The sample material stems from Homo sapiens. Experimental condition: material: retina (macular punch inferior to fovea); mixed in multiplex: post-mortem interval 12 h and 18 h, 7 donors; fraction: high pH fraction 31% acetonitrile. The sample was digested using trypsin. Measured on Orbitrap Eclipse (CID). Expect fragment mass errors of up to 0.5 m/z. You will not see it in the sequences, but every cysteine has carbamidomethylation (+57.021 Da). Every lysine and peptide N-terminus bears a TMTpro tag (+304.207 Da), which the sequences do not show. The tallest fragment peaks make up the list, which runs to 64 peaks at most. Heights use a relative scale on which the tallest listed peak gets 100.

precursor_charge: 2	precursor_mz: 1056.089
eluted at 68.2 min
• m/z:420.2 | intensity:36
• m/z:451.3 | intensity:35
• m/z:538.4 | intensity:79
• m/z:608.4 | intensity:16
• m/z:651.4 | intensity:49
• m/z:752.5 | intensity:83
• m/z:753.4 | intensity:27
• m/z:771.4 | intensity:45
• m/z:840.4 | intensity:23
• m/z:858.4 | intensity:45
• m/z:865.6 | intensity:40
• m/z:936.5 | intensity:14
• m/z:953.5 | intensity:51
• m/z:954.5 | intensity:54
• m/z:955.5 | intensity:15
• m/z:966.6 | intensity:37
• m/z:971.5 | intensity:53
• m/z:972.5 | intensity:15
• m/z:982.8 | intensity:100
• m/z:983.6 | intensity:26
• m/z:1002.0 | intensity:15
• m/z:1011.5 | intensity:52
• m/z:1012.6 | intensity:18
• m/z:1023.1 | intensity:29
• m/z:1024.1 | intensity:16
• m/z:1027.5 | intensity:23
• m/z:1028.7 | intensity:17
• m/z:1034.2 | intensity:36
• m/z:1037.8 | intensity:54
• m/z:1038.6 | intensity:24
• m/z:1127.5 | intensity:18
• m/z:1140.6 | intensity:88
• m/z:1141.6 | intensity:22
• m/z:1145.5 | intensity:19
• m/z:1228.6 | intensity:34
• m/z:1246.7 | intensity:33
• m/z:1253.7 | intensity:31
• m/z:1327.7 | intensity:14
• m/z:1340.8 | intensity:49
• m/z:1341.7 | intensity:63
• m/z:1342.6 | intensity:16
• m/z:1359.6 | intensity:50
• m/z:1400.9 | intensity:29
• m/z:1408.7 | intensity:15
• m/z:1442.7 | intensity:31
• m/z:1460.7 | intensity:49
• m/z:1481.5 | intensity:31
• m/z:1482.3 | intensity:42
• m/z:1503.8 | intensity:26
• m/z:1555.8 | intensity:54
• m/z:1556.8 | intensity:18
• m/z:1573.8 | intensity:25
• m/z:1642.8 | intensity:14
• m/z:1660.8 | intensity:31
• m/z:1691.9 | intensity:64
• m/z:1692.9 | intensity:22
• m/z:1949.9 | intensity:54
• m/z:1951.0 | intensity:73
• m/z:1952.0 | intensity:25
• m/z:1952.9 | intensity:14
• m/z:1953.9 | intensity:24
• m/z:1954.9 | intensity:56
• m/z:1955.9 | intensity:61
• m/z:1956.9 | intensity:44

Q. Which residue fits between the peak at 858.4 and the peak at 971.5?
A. The match is leucine or isoleucine (L/I): gap 113.1, residue mass 113.1.

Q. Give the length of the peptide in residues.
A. A total of 14 residues.

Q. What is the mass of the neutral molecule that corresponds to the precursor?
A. 2110.163 Da, from (m/z − 1.00728) × 2.

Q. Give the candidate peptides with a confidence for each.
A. DSTYSLSSTLTLSK
Conf.: firm
Alternative assignments: nothing close

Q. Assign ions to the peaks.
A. 420.2 b(1) | 451.3 y(1) | 538.4 y(2) | 608.4 b(3) | 651.4 y(3) | 752.5 y(4) | 771.4 b(4) | 840.4 b(5)-H2O | 858.4 b(5) | 865.6 y(5) | 953.5 b(6)-H2O | 966.6 y(6) | 971.5 b(6) | 972.5 b(6) M+1 | 1127.5 b(8)-H2O | 1140.6 y(8) | 1141.6 y(8) M+1 | 1145.5 b(8) | 1228.6 b(9)-H2O | 1246.7 b(9) | 1253.7 y(9) | 1340.8 y(10) | 1341.7 b(10)-H2O | 1342.6 b(10)-H2O M+1 | 1359.6 b(10) | 1442.7 b(11)-H2O | 1460.7 b(11) | 1503.8 y(11) | 1555.8 b(12)-H2O | 1556.8 b(12)-H2O M+1 | 1573.8 b(12) | 1642.8 b(13)-H2O | 1660.8 b(13) | 1691.9 y(13) | 1692.9 y(13) M+1

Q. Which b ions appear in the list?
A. b1, b3, b4, b5, b6, b8, b9, b10, b11, b12 and b13.